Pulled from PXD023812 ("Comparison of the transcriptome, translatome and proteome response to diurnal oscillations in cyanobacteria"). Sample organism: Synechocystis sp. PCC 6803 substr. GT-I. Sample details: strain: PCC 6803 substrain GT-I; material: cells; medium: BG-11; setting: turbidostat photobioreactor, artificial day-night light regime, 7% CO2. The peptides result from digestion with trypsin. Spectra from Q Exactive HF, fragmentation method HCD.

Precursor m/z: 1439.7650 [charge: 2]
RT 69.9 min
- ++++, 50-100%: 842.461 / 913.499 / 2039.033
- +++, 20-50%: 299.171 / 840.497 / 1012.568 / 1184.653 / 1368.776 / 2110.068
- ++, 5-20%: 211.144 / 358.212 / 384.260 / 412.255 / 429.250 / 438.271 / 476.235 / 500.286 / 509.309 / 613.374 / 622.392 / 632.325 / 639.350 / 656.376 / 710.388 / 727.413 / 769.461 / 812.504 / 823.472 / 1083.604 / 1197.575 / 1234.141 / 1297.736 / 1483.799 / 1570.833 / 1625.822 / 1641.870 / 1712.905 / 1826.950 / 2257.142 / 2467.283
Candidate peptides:
#1 ALNLPLFAPDNAASN[+0.9840]AITAVAPLGVEAEK: very strong
Elemental formula: C129H208N32O42
Precursor error: +1.1 ppm
Intensity explained: 90%
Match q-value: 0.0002
Organism: Synechocystis sp.
Precursor neutral mass: 2877.515 Da
Residues the ladder does not order: A1-N3, P9-D10, P22-L23, G24-V25, E26-K29
Peak annotations:
* 476.235 = y4
* 632.325 = y6
* 842.461 = y8
* 913.499 = y9
* 1012.568 = y10
* 1083.604 = y11
* 1184.653 = y12
* 1297.736 = y13
* 1368.776 = y14
* 1483.799 = y15
* 1570.833 = y16
* 1641.870 = y17
* 1712.905 = y18
* 1826.950 = y19
* 2039.033 = y21
* 2110.068 = y22
* 2257.142 = y23
* 2467.283 = y25
* 1234.141 = y25^2
* 299.171 = b3
* 412.255 = b4
* 509.309 = b5
* 622.392 = b6
* 769.461 = b7
* 840.497 = b8
* 823.472 = b8-NH3
* 384.260 = a4
* 812.504 = a8
* 211.144 = LP internal
* 358.212 = PLF internal
* 429.250 = PLFA internal
* 438.271 = LNLP internal